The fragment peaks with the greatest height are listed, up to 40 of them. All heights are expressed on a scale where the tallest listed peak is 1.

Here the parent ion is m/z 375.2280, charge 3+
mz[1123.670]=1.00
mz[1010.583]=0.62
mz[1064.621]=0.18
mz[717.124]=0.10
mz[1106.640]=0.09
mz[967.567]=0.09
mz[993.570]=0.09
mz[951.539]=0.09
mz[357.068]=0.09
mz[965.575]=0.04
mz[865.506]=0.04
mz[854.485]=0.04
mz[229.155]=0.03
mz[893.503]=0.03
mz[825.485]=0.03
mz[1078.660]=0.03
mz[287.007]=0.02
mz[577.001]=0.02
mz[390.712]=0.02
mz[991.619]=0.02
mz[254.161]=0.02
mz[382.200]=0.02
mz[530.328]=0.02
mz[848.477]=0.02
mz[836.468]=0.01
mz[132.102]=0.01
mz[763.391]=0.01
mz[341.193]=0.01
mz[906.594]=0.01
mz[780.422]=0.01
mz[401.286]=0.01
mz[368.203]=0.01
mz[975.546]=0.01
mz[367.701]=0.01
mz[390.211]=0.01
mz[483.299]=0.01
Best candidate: RPSPRELRL
Est. probability: 90%
Modified residues: none | Formula: C48H86N18O13 | Monoisotopic mass: 1122.6622 Da | Mass error: -0.0 ppm | Matched intensity: 41% | Bonds covered: 7 of 8 | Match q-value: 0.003 | Protein's organism: Homo sapiens | Observed mass: 1122.662 Da | Residues the ladder does not order: P4-R5
Fragment ions:
| m/z | ion |
|---|---|
| 132.102 | y1 |
| 401.286 | y3 |
| 530.328 | y4 |
| 967.567 | y8 |
| 254.161 | b2 |
| 341.193 | b3 |
| 836.468 | b7 |
| 975.546 | b8-NH3 |
| 1123.670 | p |

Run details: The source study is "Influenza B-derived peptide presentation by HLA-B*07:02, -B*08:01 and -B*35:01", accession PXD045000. organism=Homo sapiens. Conditions of this sample: strain: C1R.B*07:02; material: B-lymphoblastoid cells; genotype: transfected with HLA-B*07:02; treatment: uninfected; extract: HLA class I peptides immunopurified with W6/32 antibody; fraction: pool 6. A protease was not used on the sample before the peptides were measured. Data were collected on Q Exactive.